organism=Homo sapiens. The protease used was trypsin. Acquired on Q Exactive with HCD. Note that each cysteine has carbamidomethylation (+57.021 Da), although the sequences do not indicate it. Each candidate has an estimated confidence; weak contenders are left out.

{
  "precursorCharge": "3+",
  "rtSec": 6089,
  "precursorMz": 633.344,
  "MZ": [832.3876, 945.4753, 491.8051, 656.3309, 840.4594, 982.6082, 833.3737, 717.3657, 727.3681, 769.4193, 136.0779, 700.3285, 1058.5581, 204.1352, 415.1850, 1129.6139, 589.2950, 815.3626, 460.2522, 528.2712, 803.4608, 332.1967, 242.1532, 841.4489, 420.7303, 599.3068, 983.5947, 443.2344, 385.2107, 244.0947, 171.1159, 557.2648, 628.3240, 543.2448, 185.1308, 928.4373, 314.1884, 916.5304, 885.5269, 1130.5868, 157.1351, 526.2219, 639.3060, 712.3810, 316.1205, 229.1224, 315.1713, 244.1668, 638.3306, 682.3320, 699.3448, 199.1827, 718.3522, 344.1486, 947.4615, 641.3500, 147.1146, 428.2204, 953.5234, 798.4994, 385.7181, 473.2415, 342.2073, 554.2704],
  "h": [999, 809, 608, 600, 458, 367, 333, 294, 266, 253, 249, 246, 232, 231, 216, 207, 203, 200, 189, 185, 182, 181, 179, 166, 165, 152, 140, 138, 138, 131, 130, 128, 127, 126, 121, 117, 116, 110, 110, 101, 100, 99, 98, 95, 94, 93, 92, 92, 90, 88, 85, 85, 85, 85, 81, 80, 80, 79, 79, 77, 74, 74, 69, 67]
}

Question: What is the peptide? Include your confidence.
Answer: IQADEVIAILDQEQQGK
Posterior probability: 99%

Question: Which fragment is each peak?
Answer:
147.1146  y1
157.1351  internal IA-CO
185.1308  internal IA
204.1352  y2
229.1224  internal EV
242.1532  b2
244.0947  internal DQ
314.1884  y3-H2O
315.1713  y3-NH3
316.1205  internal ADE
332.1967  y3
342.2073  internal EVI
344.1486  internal DEV
415.1850  internal ADEV
428.2204  b4
443.2344  y4-NH3
460.2522  y4
473.2415  y8^2
557.2648  b5
589.2950  y5
638.3306  b6-H2O
639.3060  b6-NH3
656.3309  b6
699.3448  y6-H2O
700.3285  y6-NH3
717.3657  y6
769.4193  b7
815.3626  y7-NH3
832.3876  y7
840.4594  b8
928.4373  y8-NH3
945.4753  y8
1058.5581  y9
1129.6139  y10